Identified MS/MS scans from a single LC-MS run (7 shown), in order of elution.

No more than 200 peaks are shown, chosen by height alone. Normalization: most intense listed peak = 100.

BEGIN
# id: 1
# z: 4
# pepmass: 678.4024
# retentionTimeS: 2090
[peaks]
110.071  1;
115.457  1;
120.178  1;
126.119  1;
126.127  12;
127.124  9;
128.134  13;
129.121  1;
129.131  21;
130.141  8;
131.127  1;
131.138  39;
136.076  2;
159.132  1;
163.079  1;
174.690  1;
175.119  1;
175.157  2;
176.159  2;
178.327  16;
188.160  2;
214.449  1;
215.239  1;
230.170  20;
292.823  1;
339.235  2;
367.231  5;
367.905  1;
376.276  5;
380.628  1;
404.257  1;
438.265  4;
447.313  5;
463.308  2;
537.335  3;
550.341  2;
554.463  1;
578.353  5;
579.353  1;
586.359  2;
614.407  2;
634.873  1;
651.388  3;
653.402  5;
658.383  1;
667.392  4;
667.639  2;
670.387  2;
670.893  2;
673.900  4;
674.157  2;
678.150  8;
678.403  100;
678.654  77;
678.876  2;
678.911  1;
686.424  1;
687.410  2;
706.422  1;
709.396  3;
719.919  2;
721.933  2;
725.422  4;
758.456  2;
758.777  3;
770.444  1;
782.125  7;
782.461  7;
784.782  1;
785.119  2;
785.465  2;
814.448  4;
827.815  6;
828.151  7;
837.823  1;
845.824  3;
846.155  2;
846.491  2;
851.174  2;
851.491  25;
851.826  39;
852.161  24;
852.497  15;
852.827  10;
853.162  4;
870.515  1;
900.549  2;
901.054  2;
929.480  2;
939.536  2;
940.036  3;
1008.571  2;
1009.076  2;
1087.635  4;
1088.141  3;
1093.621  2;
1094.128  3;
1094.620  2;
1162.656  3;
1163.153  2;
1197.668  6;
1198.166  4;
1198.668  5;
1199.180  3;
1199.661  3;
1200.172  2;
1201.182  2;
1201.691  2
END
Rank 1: [+229.1629]-HAVSEGTK[+229.1629]AVTK[+229.1629]YTSSK[+229.1629], probability 99%
Explained peaks:
110.07  Imm-H
126.12  tag reporter
126.13  tag reporter
127.12  tag reporter
128.13  tag reporter
129.13  tag reporter
130.14  tag reporter
131.14  tag reporter
136.08  Imm-Y
230.17  tag ion
339.24  a1
367.23  b1
376.28  y1
438.27  b2
463.31  y2
537.34  b3
550.34  y3
586.36  y6++
634.87  b8++
651.39  y4
653.40  y12+++
670.39  b9++
670.89  b9++ iso1
673.90  precursor-H2O++++
674.16  precursor-NH3++++
678.40  precursor++++
678.65  precursor++++ iso1
678.91  precursor++++ iso2
686.42  y8++
687.41  b13+++
719.92  b10++
721.93  y9++
725.42  y14+++
758.46  y15+++
770.44  b11++
782.13  y16+++
782.46  y16+++ iso1
814.45  y5
900.55  y10++
901.05  y10++ iso1
1087.64  y14++
1088.14  y14++ iso1

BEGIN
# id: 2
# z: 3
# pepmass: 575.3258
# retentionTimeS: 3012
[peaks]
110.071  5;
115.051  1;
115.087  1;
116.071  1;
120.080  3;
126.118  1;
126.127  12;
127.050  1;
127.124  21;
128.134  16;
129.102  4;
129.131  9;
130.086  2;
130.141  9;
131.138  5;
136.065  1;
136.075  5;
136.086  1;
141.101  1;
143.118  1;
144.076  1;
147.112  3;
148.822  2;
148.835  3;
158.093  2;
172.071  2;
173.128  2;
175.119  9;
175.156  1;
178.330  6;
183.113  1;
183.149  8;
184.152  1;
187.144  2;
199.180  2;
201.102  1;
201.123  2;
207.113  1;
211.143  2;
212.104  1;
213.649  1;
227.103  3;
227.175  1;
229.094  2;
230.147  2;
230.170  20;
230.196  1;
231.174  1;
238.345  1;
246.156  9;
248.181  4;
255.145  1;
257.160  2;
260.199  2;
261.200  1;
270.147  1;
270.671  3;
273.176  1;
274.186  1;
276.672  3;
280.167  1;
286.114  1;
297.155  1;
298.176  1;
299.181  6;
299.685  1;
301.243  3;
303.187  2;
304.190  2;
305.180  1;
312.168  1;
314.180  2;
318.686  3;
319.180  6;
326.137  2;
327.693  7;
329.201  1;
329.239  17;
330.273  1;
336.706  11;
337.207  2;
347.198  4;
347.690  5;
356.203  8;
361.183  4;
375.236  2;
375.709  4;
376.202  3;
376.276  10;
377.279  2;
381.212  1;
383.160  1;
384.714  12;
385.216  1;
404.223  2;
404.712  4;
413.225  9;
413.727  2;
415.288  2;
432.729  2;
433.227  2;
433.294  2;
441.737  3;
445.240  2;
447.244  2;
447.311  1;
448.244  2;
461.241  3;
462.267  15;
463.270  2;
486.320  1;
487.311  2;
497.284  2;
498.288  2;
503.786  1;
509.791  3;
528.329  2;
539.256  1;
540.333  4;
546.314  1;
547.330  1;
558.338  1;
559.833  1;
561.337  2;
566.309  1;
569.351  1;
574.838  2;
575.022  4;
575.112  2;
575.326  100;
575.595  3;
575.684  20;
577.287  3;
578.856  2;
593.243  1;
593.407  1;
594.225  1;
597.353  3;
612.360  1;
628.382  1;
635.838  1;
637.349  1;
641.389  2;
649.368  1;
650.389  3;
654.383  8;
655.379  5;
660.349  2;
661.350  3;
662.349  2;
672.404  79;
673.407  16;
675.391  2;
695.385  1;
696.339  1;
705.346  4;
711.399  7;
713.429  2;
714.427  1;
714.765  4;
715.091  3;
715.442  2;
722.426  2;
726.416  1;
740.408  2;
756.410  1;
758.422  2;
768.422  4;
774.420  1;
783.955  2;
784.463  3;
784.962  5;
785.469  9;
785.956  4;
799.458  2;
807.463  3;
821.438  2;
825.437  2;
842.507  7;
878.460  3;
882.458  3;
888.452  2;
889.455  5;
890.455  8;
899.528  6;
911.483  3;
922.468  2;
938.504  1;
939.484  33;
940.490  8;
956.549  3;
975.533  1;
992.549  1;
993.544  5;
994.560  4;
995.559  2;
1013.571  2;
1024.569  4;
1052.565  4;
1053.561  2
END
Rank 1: [+229.1629]-VPNGGGGGGGLPISTVR, probability 99%
Explained peaks:
115.05  int. GG
126.12  tag reporter
126.13  tag reporter
127.12  tag reporter
128.13  tag reporter
129.13  tag reporter
130.14  tag reporter
131.14  tag reporter
144.08  int. NG-CO
158.09  y1-NH3
172.07  int. NG
173.13  int. IS-CO
175.12  y1
183.11  int. IS-H2O
183.15  int. LP-CO
184.15  int. LP-CO iso1
201.12  int. IS
211.14  int. LP
212.10  int. PN
229.09  int. NGG
230.17  tag ion
231.17  tag ion iso1
257.16  y2-NH3
274.19  y2
280.17  int. PIS-H2O
286.11  int. NGGG
298.18  int. PIS
301.24  a1
329.24  b1
336.71  y6++
337.21  y6++ iso1
375.24  y3
445.24  y4-NH3
462.27  y4
463.27  y4 iso1
498.29  int. PISTV
540.33  b3
575.33  precursor+++
597.35  b4
637.35  b5-NH3
654.38  b5
672.40  y6
673.41  y6 iso1
711.40  b6
768.42  b7
825.44  b8
842.51  y8
882.46  b9
899.53  y9
911.48  a10
922.47  b10-NH3
939.48  b10
940.49  b10 iso1
956.55  y10
1013.57  y11
1024.57  a11
1052.57  b11
1053.56  b11 iso1

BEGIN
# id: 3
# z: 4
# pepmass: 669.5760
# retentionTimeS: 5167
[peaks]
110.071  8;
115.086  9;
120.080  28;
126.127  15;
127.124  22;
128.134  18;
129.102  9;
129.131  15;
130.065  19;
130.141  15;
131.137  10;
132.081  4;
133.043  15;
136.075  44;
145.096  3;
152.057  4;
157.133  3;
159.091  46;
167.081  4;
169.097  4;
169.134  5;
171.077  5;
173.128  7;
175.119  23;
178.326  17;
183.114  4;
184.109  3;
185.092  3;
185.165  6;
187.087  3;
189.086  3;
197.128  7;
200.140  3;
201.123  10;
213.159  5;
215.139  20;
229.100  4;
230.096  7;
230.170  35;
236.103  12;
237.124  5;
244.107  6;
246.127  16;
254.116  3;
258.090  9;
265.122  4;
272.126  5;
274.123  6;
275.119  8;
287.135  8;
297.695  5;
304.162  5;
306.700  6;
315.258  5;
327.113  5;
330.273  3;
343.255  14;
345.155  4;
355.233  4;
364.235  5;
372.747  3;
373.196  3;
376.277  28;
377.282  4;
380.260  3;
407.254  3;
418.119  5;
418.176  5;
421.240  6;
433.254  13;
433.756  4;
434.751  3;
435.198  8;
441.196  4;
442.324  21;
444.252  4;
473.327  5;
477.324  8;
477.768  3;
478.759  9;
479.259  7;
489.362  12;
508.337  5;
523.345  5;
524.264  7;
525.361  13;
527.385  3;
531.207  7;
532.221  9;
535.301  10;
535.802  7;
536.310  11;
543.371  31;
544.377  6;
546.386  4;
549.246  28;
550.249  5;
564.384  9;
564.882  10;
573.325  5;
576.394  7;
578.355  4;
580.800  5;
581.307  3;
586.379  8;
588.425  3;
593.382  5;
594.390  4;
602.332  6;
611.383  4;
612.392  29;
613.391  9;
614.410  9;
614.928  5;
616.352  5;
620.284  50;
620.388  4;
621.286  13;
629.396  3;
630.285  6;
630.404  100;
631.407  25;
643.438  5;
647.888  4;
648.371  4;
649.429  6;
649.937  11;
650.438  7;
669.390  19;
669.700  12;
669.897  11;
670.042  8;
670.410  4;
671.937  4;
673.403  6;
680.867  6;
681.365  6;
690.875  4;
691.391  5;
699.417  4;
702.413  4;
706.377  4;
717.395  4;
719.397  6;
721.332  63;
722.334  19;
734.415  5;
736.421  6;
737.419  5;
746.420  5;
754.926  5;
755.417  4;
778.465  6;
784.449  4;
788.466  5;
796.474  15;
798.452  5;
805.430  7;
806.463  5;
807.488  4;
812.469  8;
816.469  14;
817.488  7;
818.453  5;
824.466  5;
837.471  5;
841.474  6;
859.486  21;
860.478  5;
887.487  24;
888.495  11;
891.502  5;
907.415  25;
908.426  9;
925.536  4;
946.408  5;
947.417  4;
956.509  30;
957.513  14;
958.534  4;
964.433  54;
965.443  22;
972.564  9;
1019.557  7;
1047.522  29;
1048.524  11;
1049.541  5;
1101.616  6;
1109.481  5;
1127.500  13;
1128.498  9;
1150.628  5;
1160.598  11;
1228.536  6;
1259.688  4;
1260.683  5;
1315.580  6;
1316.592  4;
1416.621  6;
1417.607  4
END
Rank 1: [+229.1629]-LVTSPC[+57.0215]C[+57.0215]IVTSTYGWTANMER, probability 99%
Explained peaks:
126.13  tag reporter
127.12  tag reporter
128.13  tag reporter
129.13  tag reporter
130.14  tag reporter
131.14  tag reporter
133.04  Imm-C(cam)
136.08  Imm-Y
159.09  Imm-W
167.08  int. SP-H2O
171.08  int. TS-H2O
173.13  int. VT-CO
175.12  y1
183.11  int. VT-H2O
185.09  int. SP
185.17  int. IV-CO
189.09  int. TS
201.12  int. VT
213.16  int. IV
230.10  int. PC[+57.0215]-CO
230.17  tag ion
244.11  int. GW
246.13  int. C[+57.0215]I-CO
258.09  int. PC[+57.0215]
274.12  int. C[+57.0215]I
287.14  y2-NH3
304.16  y2
315.26  a1
343.26  b1
345.16  int. GWT
418.12  int. PC[+57.0215]C[+57.0215]
418.18  y3-NH3
435.20  y3
442.32  b2
525.36  b3-H2O
531.21  int. PC[+57.0215]C[+57.0215]I
532.22  y4-NH3
543.37  b3
544.38  b3 iso1
549.25  y4
550.25  y4 iso1
612.39  b4-H2O
613.39  b4-H2O iso1
620.28  y5
621.29  y5 iso1
630.40  b4
631.41  b4 iso1
721.33  y6
722.33  y6 iso1
887.49  b6
888.50  b6 iso1
907.42  y7
908.43  y7 iso1
964.43  y8
965.44  y8 iso1
1047.52  b7
1048.52  b7 iso1
1109.48  y9-H2O
1127.50  y9
1128.50  y9 iso1
1160.60  b8
1228.54  y10
1259.69  b9
1260.68  b9 iso1
1315.58  y11
1316.59  y11 iso1
1416.62  y12

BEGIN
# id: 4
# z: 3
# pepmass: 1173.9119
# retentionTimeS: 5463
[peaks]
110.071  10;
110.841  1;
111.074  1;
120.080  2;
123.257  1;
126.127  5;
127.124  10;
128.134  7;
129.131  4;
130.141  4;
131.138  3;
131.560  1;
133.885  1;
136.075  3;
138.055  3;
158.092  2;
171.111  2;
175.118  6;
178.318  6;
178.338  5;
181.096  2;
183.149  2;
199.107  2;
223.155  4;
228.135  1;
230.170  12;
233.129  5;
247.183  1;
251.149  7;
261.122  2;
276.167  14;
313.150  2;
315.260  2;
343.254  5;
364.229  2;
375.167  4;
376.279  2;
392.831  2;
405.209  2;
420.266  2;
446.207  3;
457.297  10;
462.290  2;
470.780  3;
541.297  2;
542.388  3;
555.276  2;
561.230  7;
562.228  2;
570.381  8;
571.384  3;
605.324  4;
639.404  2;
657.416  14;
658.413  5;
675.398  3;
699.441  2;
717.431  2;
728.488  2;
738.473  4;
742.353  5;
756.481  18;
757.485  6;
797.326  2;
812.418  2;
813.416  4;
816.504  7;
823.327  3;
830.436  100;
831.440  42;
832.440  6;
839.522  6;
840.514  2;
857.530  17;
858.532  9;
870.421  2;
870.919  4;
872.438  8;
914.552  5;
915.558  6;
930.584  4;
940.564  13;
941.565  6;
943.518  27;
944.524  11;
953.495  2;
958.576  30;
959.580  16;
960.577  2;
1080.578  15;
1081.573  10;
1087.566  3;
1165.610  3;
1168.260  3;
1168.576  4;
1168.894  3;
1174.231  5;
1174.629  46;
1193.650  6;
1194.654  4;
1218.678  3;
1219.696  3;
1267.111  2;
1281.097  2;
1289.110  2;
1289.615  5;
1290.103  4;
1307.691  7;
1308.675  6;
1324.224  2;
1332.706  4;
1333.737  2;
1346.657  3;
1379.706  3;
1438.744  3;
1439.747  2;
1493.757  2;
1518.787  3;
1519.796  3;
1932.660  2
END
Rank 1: [+229.1629]-LNLSVTTPYNADFDGDEMNLHLPQSLETR, probability 99%
Explained peaks:
110.07  Imm-H
111.07  Imm-H iso1
120.08  Imm-F
126.13  tag reporter
127.12  tag reporter
128.13  tag reporter
129.13  tag reporter
130.14  tag reporter
131.14  tag reporter
136.08  Imm-Y
158.09  y1-NH3
171.11  int. TP-CO
175.12  y1
181.10  int. TP-H2O
199.11  int. TP
223.16  int. LH-CO
228.14  int. NL
230.17  tag ion
233.13  int. PY-CO
251.15  int. LH
261.12  int. PY
276.17  y2
313.15  int. PQS
315.26  a1
343.25  b1
375.17  int. PYN
405.21  y3
457.30  b2
542.39  a3
555.28  int. PQSLE
561.23  int. PYNAD
562.23  int. PYNAD iso1
570.38  b3
571.38  b3 iso1
605.32  y5
639.40  b4-H2O
657.42  b4
658.41  b4 iso1
728.49  a5
738.47  b5-H2O
756.48  b5
757.49  b5 iso1
812.42  y7-H2O
813.42  y7-NH3
830.44  y7
831.44  y7 iso1
832.44  y7 iso2
839.52  b6-H2O
857.53  b6
858.53  b6 iso1
870.42  y15++
870.92  y15++ iso1
930.58  a7
940.56  b7-H2O
941.57  b7-H2O iso1
943.52  y8
944.52  y8 iso1
958.58  b7
959.58  b7 iso1
960.58  b7 iso2
1080.58  y9
1081.57  y9 iso1
1289.11  b21++
1289.62  b21++ iso1
1438.74  y12
1439.75  y12 iso1
1518.79  b12
1519.80  b12 iso1

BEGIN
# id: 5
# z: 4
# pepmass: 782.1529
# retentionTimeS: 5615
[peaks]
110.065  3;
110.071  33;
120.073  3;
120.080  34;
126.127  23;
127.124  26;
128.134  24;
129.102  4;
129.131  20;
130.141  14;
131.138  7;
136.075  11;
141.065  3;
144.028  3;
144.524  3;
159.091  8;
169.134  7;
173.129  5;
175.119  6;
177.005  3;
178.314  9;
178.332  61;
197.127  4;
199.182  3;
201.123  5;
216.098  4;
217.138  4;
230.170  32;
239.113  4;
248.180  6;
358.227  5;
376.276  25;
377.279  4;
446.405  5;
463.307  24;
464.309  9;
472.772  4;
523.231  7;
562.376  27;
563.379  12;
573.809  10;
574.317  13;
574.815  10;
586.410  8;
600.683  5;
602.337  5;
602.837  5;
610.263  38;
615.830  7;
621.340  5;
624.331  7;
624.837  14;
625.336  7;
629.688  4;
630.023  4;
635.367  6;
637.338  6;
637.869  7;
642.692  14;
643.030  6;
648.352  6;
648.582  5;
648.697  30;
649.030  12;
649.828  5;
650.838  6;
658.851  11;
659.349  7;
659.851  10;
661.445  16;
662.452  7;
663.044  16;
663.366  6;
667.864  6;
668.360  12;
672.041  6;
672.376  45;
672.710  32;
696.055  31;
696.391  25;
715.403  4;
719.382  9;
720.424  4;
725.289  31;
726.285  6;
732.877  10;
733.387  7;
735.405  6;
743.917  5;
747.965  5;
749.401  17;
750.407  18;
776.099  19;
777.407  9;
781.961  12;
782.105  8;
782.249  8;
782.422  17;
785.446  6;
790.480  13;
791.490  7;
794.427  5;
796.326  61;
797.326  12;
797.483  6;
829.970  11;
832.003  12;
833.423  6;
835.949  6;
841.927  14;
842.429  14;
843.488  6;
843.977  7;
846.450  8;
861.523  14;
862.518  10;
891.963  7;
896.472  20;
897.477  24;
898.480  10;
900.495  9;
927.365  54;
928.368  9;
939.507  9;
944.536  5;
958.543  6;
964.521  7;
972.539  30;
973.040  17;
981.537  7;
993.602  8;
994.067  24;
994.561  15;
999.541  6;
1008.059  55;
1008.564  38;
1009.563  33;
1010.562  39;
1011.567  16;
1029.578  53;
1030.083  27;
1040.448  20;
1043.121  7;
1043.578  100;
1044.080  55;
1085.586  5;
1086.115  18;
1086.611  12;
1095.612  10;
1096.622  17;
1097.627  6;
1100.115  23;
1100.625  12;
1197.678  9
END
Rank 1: [+229.1629]-FRPSLEERLESIISGAALMADSSC[+57.0215]TR, probability 99%
Explained peaks:
120.08  Imm-F
126.13  tag reporter
127.12  tag reporter
128.13  tag reporter
129.13  tag reporter
130.14  tag reporter
131.14  tag reporter
173.13  int. SL-CO
175.12  y1
201.12  int. SL
216.10  int. SGA
230.17  tag ion
523.23  y4
600.68  b13+++
610.26  y5
629.69  b14+++
630.02  b14+++ iso1
648.70  b15+++
649.03  b15+++ iso1
672.38  b16+++
672.71  b16+++ iso1
696.06  b17+++
696.39  b17+++ iso1
725.29  y6
735.41  b10-NH3++
743.92  b10++
796.33  y7
797.33  y7 iso1
843.98  b12++
897.48  b23+++
927.37  y8
928.37  y8 iso1
972.54  b15++
973.04  b15++ iso1
999.54  b16-NH3++
1008.06  b16++
1008.56  b16++ iso1
1040.45  y9
1043.58  b17++
1044.08  b17++ iso1
1100.12  b18++
1100.63  b18++ iso1

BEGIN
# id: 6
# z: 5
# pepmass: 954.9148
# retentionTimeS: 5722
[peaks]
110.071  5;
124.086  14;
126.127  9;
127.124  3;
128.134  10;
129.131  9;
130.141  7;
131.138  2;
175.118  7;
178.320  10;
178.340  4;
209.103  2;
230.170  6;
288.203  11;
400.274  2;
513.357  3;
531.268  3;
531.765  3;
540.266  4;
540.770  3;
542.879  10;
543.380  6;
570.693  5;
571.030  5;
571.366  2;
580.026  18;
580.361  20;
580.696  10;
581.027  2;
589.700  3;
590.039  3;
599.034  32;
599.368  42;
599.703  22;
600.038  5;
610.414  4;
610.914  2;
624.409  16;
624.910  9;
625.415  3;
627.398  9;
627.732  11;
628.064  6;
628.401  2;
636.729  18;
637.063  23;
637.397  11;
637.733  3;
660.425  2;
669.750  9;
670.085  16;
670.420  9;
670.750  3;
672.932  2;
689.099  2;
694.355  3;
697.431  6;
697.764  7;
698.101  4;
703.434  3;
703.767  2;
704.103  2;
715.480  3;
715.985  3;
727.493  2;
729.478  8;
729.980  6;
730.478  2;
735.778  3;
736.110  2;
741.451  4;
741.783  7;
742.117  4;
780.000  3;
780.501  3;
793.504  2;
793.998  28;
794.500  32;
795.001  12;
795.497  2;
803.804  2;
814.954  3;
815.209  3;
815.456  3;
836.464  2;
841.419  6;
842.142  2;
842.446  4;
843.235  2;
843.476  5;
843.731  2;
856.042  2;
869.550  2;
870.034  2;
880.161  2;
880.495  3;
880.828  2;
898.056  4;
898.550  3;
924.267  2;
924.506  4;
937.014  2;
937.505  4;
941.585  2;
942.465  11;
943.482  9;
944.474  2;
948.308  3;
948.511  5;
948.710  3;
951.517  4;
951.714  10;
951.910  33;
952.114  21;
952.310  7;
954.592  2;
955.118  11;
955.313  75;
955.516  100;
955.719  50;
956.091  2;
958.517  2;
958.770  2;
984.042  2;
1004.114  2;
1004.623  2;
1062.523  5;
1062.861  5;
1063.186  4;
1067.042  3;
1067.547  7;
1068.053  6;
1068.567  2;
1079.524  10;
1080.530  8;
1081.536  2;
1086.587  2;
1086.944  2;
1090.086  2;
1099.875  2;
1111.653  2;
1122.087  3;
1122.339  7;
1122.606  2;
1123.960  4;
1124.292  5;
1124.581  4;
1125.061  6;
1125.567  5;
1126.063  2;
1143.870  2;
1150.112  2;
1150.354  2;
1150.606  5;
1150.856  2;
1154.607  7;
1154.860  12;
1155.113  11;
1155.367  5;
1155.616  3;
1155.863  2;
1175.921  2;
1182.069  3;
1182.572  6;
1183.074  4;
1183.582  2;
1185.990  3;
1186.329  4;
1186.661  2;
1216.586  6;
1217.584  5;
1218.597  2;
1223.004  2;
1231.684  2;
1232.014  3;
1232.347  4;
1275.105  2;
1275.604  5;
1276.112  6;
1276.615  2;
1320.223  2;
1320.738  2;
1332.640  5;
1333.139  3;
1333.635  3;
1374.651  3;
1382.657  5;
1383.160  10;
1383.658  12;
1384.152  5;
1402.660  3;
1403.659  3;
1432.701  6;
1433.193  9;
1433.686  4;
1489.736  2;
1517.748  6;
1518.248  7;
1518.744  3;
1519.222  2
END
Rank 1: [+229.1629]-GILTLK[+229.1629]YPIEHGIITNWDDMEK[+229.1629]IWHHTFYNELR, probability 99%
Explained peaks:
110.07  Imm-H
126.13  tag reporter
127.12  tag reporter
128.13  tag reporter
129.13  tag reporter
130.14  tag reporter
131.14  tag reporter
175.12  y1
230.17  tag ion
288.20  y2
400.27  b2
513.36  b3
540.27  y8++
540.77  y8++ iso1
542.88  b6++
543.38  b6++ iso1
624.41  b7++
624.91  b7++ iso1
625.42  b7++ iso2
669.75  b14+++
670.09  b14+++ iso1
670.42  b14+++ iso2
670.75  b14+++ iso3
672.93  b8++
694.36  y5
703.43  b15+++
703.77  b15+++ iso1
704.10  b15+++ iso2
727.49  b5
729.48  b9++
729.98  b9++ iso1
730.48  b9++ iso2
741.45  b16+++
741.78  b16+++ iso1
742.12  b16+++ iso2
794.00  b10++
794.50  b10++ iso1
795.00  b10++ iso2
795.50  b10++ iso3
841.42  y6
880.16  b19+++
880.50  b19+++ iso1
880.83  b19+++ iso2
937.01  y12++
942.47  y7
951.52  precursor-NH3^5
951.71  precursor-NH3^5 iso1
951.91  precursor-NH3^5 iso2
952.11  precursor-NH3^5 iso3
1004.11  b14++
1004.62  b14++ iso1
1067.04  y14++
1067.55  y14++ iso1
1068.05  y14++ iso2
1079.52  y8
1080.53  y8 iso1
1081.54  y8 iso2
1182.07  y16++
1182.57  y16++ iso1
1183.07  y16++ iso2
1183.58  y16++ iso3
1216.59  y9
1217.58  y9 iso1
1218.60  y9 iso2
1275.11  y17++
1275.60  y17++ iso1
1276.11  y17++ iso2
1276.62  y17++ iso3
1382.66  y19++
1383.16  y19++ iso1
1383.66  y19++ iso2
1384.15  y19++ iso3
1402.66  y10
1403.66  y10 iso1

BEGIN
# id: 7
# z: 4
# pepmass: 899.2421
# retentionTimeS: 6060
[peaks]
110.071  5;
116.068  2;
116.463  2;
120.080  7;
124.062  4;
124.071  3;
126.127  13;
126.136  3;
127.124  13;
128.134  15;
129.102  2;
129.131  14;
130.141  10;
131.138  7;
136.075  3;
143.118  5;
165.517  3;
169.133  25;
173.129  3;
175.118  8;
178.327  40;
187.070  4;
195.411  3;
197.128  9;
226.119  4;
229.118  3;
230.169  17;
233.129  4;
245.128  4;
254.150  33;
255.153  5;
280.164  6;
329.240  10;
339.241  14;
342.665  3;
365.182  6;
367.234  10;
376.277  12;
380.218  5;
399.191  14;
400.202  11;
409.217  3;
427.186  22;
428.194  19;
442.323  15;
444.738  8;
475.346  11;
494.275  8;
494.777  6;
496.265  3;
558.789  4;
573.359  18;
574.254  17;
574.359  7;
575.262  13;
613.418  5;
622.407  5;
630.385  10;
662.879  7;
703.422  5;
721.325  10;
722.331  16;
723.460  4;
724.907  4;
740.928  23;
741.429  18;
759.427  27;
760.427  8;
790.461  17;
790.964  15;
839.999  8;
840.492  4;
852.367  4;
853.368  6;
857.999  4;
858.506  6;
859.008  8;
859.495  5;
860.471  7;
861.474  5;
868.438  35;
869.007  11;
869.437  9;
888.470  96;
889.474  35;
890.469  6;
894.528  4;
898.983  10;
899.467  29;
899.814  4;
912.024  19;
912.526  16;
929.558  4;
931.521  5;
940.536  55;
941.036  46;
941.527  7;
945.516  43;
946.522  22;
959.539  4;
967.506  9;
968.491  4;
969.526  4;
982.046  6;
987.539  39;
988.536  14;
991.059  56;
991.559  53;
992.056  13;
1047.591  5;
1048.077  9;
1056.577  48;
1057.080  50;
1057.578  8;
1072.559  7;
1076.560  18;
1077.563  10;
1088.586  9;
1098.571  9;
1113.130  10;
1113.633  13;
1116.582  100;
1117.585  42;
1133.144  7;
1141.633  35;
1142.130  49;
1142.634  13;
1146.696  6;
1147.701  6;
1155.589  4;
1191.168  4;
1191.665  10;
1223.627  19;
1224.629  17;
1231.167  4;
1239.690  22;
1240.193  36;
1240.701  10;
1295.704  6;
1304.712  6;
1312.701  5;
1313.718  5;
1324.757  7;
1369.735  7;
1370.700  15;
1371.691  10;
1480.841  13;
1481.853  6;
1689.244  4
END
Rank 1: [+229.1629]-VIMGEEVEPVGLMTGSGVVGVK[+229.1629]VPQFSFSR, probability 99%
Explained peaks:
120.08  Imm-F
126.13  tag reporter
126.14  tag reporter
127.12  tag reporter
128.13  tag reporter
129.13  tag reporter
130.14  tag reporter
131.14  tag reporter
169.13  int. PV-CO
175.12  y1
187.07  int. GE
197.13  int. PV
226.12  int. PQ
229.12  int. EV
230.17  tag ion
245.13  y2-NH3
254.15  int. PVG
255.15  int. PVG iso1
329.24  b1
367.23  int. PVGL
409.22  y3
442.32  b2
573.36  b3
574.36  b3 iso1
630.39  b4
662.88  y9++
740.93  y11++
741.43  y11++ iso1
759.43  b5
760.43  b5 iso1
790.46  y12++
790.96  y12++ iso1
840.00  y13++
859.50  y14-H2O++
860.47  a6
861.47  a6 iso1
868.44  y7
869.44  y7 iso1
888.47  b6
889.47  b6 iso1
912.02  y15++
912.53  y15++ iso1
931.52  y16-H2O++
940.54  y16++
941.04  y16++ iso1
959.54  a7
967.51  y8
969.53  b7-H2O
982.05  y17-H2O++
987.54  b7
988.54  b7 iso1
991.06  y17++
991.56  y17++ iso1
992.06  y17++ iso2
1056.58  y18++
1057.08  y18++ iso1
1057.58  y18++ iso2
1088.59  a8
1098.57  b8-H2O
1113.13  y19++
1113.63  y19++ iso1
1116.58  b8
1117.59  b8 iso1
1141.63  y20++
1142.13  y20++ iso1
1142.63  y20++ iso2
1191.17  y21++
1191.67  y21++ iso1
1231.17  y22-NH3++
1239.69  y22++
1240.19  y22++ iso1
1240.70  y22++ iso2
1295.70  y23-NH3++
1312.70  b10
1324.76  y9
1369.74  b11
1480.84  y11
1481.85  y11 iso1

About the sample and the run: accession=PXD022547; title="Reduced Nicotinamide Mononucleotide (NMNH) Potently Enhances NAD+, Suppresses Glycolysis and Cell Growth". The biological material was derived from Homo sapiens. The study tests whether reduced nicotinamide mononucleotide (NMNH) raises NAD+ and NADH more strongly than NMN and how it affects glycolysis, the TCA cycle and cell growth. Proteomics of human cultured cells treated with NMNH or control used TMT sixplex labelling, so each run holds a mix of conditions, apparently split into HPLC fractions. Conditions of this sample: material: cultured cells. For digestion, trypsin was used. Instrument and fragmentation method: Orbitrap Fusion Lumos, HCD.